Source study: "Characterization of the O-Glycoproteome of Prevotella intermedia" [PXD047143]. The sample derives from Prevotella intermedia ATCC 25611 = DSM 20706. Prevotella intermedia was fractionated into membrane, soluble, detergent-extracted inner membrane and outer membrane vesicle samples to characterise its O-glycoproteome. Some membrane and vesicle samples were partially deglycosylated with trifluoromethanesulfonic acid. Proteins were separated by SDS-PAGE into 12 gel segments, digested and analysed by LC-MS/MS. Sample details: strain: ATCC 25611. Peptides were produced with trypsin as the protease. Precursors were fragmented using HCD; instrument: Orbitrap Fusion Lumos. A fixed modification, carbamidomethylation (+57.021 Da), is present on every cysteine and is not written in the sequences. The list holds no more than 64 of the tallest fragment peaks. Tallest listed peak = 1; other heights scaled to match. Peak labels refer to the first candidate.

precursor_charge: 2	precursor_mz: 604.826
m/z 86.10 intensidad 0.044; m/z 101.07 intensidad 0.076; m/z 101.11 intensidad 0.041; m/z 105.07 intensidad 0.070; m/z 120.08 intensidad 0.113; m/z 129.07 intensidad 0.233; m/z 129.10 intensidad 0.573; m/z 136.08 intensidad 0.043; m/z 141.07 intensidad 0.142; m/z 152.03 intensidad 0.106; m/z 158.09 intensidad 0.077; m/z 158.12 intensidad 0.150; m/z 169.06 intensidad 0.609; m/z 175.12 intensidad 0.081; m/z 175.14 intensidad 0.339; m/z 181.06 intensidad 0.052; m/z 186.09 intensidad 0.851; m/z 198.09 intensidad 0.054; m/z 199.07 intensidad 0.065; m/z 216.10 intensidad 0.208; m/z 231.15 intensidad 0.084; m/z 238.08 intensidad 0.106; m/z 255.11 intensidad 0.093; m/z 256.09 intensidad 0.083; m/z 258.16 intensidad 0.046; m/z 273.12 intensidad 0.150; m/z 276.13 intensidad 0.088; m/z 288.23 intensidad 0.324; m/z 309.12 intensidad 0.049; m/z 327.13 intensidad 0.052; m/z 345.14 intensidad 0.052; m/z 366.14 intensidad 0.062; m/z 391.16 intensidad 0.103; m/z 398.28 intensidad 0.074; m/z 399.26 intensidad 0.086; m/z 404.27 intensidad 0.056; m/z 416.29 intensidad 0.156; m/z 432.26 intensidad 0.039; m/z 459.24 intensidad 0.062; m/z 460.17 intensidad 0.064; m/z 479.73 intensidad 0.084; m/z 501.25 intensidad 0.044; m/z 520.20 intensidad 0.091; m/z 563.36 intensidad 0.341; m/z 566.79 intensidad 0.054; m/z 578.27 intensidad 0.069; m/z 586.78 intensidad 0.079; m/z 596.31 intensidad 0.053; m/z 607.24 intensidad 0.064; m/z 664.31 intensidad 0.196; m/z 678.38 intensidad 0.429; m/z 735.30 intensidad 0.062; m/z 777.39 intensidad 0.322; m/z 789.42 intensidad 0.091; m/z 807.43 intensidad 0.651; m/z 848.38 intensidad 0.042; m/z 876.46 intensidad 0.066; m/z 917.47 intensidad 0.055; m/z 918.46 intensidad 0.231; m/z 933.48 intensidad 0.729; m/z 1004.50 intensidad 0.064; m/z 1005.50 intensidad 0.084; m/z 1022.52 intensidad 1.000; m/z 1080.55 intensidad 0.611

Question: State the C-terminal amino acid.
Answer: R (arginine).

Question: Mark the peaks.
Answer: 933.48 [y_7]; 1080.55 [y_8]; 777.39 [y_5]; 664.31 [y_4]; 120.08 [immonium F]; 175.12 [y_1]; 158.09 [y_1-NH3]; 876.46 [y_6]; 404.27 [a_4]; 596.31 [precursor-NH3^2+]; 258.16 [b_2-H2O]; 86.10 [immonium L/I]; 501.25 [y_3]; 136.08 [immonium Y]; 101.11 [a_1]; 432.26 [b_4]

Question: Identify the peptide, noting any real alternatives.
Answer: KFGVIYYYR
Probability: 99%